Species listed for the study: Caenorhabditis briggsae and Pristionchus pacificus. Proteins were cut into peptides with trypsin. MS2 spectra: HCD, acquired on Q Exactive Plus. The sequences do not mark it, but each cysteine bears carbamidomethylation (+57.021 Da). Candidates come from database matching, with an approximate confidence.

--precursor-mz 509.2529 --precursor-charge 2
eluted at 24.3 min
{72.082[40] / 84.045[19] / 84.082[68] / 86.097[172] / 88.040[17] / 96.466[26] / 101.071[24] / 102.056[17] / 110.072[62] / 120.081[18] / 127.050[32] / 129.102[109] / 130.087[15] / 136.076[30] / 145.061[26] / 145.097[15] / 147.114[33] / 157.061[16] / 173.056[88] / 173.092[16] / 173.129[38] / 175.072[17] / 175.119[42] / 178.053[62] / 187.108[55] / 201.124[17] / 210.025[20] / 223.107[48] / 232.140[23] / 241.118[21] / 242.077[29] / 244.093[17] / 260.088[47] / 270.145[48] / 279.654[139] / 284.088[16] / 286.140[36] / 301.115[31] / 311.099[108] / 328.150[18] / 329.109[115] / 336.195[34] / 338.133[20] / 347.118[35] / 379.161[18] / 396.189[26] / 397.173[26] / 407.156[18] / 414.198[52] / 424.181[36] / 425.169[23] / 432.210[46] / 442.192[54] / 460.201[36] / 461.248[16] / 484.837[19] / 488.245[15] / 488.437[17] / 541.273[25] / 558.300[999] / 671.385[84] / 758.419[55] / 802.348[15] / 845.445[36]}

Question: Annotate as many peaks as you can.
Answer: 86.097 is imm(L/I), 88.040 is imm(D), 145.061 is a2, 157.061 is int SS-H2O, 173.056 is b2, 173.129 is int SL-CO, 175.072 is int SS, 175.119 is y1, 201.124 is int SL, 242.077 is b3-H2O, 260.088 is b3, 279.654 is y5++, 329.109 is b4-H2O, 336.195 is y6++, 347.118 is b4, 432.210 is a5, 442.192 is b5-H2O, 460.201 is b5, 461.248 is y4, 541.273 is y5-NH3, 558.300 is y5, 671.385 is y6, 758.419 is y7, 845.445 is y8

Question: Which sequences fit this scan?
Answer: {"GDSSLPANTR": 0.99}